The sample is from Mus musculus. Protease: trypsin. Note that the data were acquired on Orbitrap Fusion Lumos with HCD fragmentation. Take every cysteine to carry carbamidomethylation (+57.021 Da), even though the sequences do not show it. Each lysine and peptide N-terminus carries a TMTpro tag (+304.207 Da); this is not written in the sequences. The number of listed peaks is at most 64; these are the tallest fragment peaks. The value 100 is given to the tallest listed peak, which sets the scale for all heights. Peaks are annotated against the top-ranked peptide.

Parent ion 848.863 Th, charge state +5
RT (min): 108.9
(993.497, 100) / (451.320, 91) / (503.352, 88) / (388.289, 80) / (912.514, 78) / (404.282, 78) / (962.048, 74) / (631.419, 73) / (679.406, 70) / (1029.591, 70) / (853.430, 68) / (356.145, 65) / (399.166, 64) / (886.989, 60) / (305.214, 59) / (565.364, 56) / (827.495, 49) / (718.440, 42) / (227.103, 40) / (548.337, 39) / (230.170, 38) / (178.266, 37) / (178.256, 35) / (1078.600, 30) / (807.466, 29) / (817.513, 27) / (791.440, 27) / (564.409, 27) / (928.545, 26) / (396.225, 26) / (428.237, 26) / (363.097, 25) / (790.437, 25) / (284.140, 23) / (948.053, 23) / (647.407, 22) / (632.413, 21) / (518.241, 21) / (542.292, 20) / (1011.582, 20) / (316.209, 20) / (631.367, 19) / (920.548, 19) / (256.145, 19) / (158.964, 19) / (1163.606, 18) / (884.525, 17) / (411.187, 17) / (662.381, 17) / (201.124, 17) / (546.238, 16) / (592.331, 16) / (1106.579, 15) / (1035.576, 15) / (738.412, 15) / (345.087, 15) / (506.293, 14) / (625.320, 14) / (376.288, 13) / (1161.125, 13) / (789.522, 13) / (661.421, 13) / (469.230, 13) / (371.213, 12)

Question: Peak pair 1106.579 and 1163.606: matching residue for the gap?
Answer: Spacing 57.027 -> glycine (G), residue mass 57.021.

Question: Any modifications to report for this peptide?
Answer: No, none to report.

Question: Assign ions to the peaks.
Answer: {"int PW-CO": 256.145, "int PW": 284.140, "intact tag": 305.214, "int CSD-H2O": 345.087, "int CSD": 363.097, "a1": 376.288, "int PWD": 399.166, "b1": 404.282, "int PPDT": 411.187, "y1": 451.320, "b2": 503.352, "int PWDF": 546.238, "y2-NH3": 548.337, "y2": 565.364, "int PPDTTL": 625.320, "int DKV": 647.407, "int LDK": 661.421, "y3-NH3": 662.381, "y3": 679.406, "int GLDK": 718.440, "y4-NH3": 790.437, "b4": 791.440, "y4": 807.466, "y13(2+)": 886.989, "b11(2+)": 912.514, "y5": 920.548, "b12(2+)": 962.048, "b6": 993.497, "y6": 1035.576, "b7": 1106.579, "b15(2+)": 1161.125, "b8": 1163.606}

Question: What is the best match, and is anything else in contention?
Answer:
- VVQCSDLGLDKVPWDFPPDTTLLDLQNNK | confident, 99%